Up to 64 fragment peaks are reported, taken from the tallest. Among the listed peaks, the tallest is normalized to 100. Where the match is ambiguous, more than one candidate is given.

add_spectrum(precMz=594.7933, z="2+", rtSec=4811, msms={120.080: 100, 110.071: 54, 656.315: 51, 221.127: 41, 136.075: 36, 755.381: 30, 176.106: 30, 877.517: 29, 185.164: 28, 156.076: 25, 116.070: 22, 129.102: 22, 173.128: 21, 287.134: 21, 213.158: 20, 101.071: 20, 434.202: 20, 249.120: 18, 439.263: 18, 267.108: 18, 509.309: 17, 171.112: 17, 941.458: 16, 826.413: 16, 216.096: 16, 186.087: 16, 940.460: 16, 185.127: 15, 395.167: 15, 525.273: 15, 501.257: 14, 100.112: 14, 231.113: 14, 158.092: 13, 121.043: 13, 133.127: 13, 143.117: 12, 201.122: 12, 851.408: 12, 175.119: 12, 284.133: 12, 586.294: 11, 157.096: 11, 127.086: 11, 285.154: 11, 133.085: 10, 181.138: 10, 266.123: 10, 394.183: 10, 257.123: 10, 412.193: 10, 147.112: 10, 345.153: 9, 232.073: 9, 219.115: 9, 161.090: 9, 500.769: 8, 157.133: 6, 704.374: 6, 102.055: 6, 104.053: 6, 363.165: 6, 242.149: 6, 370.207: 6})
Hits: {"FTNAVMLQQH": "near certain, 99%"}
PTMs: none
Chemical formula: C52H81N15O15S
Calculated mass: 1187.5757 Da
Bond coverage: 8 of 9
Protein's organism: Homo sapiens
Measured neutral mass: 1187.572 Da
Residues the ladder does not order: F1-T2
Peak labels:
101.071  immonium Q
104.053  immonium M
110.071  immonium H
120.080  immonium F
143.117  int AV-28
156.076  y1
158.092  int NA-28
171.112  int AV
186.087  int NA
216.096  int TN
221.127  a2
231.113  b2-18
242.149  int LQ
249.120  b2
257.123  int QQ
266.123  y2-18
267.108  y2-17
284.133  y2
285.154  int NAV
287.134  int TNA
345.153  b3-18
363.165  b3
370.207  int LQQ
394.183  y3-18
395.167  y3-17
412.193  y3
434.202  b4
525.273  y4
656.315  y5
755.381  y6
826.413  y7
940.460  y8
941.458  y8 iso1

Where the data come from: Derived from Homo sapiens. Sample conditions: material: cultured cells; method: SILAC triplex (light, medium, heavy), Q Exactive HCD DDA; mixed cell types: embryonic stem cells, embryonic stem cell-derived MSC, bone marrow-derived MSC; extract: nuclear protein fraction; fraction: 10. Fragmented by HCD.